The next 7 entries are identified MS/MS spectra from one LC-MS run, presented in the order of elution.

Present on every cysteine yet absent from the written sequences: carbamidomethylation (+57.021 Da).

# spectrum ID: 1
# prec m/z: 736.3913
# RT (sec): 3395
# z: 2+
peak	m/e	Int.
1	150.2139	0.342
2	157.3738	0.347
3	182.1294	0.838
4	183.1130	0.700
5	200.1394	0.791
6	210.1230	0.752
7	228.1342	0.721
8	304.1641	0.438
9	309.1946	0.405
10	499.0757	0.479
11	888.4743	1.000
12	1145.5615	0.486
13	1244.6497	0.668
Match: QVVEQTQLLEER - fairly confident
Molecular formula: C62H106N18O23; Explained intensity: 66%; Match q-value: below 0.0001
Peak labels: y(7)+ = 888.4743, a(2)+ = 200.1394, b(2)-H2O+ = 210.1230, b(2)+ = 228.1342, y(10)+ = 1244.6497, y(9)+ = 1145.5615, y(2)+ = 304.1641, b(3)-H2O+ = 309.1946

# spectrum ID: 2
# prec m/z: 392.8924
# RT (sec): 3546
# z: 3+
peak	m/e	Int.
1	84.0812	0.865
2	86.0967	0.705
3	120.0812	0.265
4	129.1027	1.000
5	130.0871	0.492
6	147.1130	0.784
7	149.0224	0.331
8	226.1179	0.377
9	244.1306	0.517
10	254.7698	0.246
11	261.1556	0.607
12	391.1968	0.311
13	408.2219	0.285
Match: KDFIADQVLK - fairly confident
Molecular formula: C54H89N13O16; Explained intensity: 78%; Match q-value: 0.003
Peak labels: y(1)-H2O+ = 129.1027, immonium K-NH3 = 84.0812, y(1)+ = 147.1130, immonium L/I = 86.0967, b(2)+ = 244.1306, y(1)-NH3+ = 130.0871, b(2)-H2O+ = 226.1179, b(3)+ = 391.1968, immonium F = 120.0812

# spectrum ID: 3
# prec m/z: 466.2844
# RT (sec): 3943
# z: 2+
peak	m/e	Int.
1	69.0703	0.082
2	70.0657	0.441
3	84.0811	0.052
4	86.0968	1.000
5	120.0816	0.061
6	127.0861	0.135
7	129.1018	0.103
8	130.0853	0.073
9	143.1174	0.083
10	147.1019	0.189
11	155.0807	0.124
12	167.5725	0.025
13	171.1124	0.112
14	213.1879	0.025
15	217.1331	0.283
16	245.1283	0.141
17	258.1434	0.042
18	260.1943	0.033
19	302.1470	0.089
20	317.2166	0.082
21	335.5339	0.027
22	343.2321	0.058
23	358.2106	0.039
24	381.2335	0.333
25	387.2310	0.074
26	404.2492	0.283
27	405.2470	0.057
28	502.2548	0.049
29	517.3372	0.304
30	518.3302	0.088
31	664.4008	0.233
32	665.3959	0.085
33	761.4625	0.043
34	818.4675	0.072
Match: IGPFISGLK - confident
Molecular formula: C45H74N10O11; Explained intensity: 86%; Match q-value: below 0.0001
Peak labels: immonium L/I = 86.0968, immonium P = 70.0657, y(7)++ = 381.2335, y(5)+ = 517.3372, y(4)+ = 404.2492, internal PF-CO = 217.1331, y(6)+ = 664.4008, internal PF = 245.1283, internal GP-CO = 127.0861, internal GP = 155.0807, b(2)+ = 171.1124, y(1)-H2O+ = 129.1018, internal GPF = 302.1470, a(2)+ = 143.1174, y(3)+ = 317.2166, y(4)-NH3+ = 387.2310, y(1)-NH3+ = 130.0853, y(8)+ = 818.4675, immonium F = 120.0816, immonium K-NH3 = 84.0811, y(7)+ = 761.4625, internal ISG = 258.1434, internal PFI = 358.2106, y(2)+ = 260.1943

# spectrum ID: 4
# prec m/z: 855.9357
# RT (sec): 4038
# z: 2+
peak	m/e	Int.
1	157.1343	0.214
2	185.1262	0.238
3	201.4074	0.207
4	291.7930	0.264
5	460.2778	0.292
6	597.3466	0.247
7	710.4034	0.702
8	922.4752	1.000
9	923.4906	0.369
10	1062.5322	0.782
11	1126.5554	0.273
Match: ALGTELGM(+15.99)PDHIVWR - fairly confident
Molecular formula: C76H119N21O22S; Explained intensity: 53%; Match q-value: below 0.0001
Peak labels: y(7)+ = 922.4752, y(5)+ = 710.4034, y(9)+ = 1126.5554, b(2)+ = 185.1262, a(2)+ = 157.1343

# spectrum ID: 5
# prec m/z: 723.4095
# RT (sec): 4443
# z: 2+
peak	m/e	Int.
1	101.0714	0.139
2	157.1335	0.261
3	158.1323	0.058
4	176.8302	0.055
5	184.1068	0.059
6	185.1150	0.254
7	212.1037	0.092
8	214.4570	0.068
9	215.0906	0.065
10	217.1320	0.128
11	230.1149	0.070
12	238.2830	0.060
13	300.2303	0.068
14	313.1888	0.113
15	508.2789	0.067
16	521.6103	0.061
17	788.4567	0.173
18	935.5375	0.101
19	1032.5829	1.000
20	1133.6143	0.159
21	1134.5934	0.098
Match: ALQTPFTSLQLAR - fairly confident
Molecular formula: C65H108N18O19; Explained intensity: 69%; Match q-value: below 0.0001
Peak labels: y(9)+ = 1032.5829, a(2)+ = 157.1335, y(7)+ = 788.4567, y(10)+ = 1133.6143, immonium Q = 101.0714, b(3)+ = 313.1888, y(8)+ = 935.5375, internal QT-H2O = 212.1037, internal QT = 230.1149, y(9)-NH3++ = 508.2789

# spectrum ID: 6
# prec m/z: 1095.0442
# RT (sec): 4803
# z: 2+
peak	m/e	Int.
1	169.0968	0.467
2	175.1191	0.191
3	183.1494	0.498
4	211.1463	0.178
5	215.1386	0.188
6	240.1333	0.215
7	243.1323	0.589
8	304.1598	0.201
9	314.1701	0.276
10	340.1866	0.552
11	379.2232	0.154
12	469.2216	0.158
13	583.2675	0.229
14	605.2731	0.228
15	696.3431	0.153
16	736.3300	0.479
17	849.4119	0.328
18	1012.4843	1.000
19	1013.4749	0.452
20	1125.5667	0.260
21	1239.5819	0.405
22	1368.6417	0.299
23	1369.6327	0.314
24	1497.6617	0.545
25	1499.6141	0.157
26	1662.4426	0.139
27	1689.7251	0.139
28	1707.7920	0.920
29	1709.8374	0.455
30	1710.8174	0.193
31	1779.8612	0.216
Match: IEAPAPIEENIYIMTAEER - confident
Molecular formula: C96H153N23O33S; Explained intensity: 68%; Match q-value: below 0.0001
Peak labels: y(8)+ = 1012.4843, y(14)+ = 1707.7920, b(2)+ = 243.1323, internal PIE = 340.1866, y(12)+ = 1497.6617, y(6)+ = 736.3300, internal AP = 169.0968, y(10)+ = 1239.5819, y(7)+ = 849.4119, y(11)+ = 1368.6417, b(3)+ = 314.1701, y(9)+ = 1125.5667, internal PIEEN = 583.2675, internal APA = 240.1333, y(2)+ = 304.1598, y(1)+ = 175.1191, a(2)+ = 215.1386

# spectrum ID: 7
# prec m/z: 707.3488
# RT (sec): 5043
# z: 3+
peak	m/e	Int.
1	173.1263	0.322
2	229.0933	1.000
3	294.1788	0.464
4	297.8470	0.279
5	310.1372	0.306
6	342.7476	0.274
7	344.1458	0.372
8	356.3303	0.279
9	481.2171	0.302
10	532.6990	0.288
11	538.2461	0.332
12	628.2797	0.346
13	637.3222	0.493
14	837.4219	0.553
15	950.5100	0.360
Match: NNAPTEWNATAITVVEDFK - fairly confident
Molecular formula: C94H142N24O32; Explained intensity: 54%; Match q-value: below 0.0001
Peak labels: b(2)+ = 229.0933, y(7)+ = 837.4219, y(5)+ = 637.3222, y(2)+ = 294.1788, y(8)+ = 950.5100, y(4)+ = 538.2461

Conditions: The study's record names Streptococcus pneumoniae TIGR4 and Streptococcus pneumoniae D39. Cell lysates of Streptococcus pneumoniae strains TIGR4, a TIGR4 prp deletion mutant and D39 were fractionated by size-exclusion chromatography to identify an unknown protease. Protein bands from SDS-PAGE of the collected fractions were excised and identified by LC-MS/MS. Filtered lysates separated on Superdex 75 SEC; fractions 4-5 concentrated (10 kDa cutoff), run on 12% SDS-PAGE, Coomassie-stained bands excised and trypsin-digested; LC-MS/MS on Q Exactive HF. Sample details: strain: D39; genotype: wild type; material: cell lysate; extract: size-exclusion fractions 4-5, >10 kDa, SDS-PAGE band. Proteins were cut into peptides with trypsin. Acquisition instrument: Q Exactive HF.